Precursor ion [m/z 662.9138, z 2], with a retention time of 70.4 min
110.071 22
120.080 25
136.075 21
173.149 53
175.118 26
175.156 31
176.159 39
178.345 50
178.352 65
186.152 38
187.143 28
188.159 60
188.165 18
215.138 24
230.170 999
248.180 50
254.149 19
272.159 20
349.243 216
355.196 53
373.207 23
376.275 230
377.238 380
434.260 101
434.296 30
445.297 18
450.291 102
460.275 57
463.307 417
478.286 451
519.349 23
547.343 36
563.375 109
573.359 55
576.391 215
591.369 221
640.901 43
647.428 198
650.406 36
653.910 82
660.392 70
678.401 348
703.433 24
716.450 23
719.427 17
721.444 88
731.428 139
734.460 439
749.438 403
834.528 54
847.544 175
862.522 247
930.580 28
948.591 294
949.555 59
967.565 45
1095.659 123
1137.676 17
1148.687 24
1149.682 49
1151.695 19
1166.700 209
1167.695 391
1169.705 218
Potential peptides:
- (+229.16)-FTISAISK(+229.16) (99%)
Calculated mass: 1323.8168 Da
Precursor mass error: -2.8 ppm
Cleavages seen: 7 of 7
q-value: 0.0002
Measured neutral mass: 1323.813 Da
Order taken from the database: none
Fragment assignments:
m/z 120.080: imm F
m/z 187.143: int TI-CO
m/z 215.138: int TI
m/z 230.170: tag ion
m/z 254.149: int ISA-H2O
m/z 272.159: int ISA
m/z 349.243: a1
m/z 373.207: int TISA
m/z 376.275: y1
m/z 377.238: b1
m/z 445.297: y2-H2O
m/z 450.291: a2
m/z 460.275: b2-H2O
m/z 463.307: y2
m/z 478.286: b2
m/z 563.375: a3
m/z 573.359: b3-H2O
m/z 576.391: y3
m/z 591.369: b3
m/z 647.428: y4
m/z 650.406: a4
m/z 653.910: precursor-H2O 2+
m/z 660.392: b4-H2O
m/z 678.401: b4
m/z 716.450: y5-H2O
m/z 721.444: a5
m/z 731.428: b5-H2O
m/z 734.460: y5
m/z 749.438: b5
m/z 834.528: a6
m/z 847.544: y6
m/z 862.522: b6
m/z 930.580: y7-H2O
m/z 948.591: y7
m/z 949.555: b7

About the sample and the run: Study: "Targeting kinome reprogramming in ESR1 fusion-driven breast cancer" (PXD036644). Organisms in this study: Homo sapiens and Mus musculus. Sample details: material: patient-derived xenograft tumor; clinical group: ER-positive breast cancer; fraction: 04. Digestion was done with trypsin. Recorded with HCD fragmentation (instrument: LTQ Orbitrap).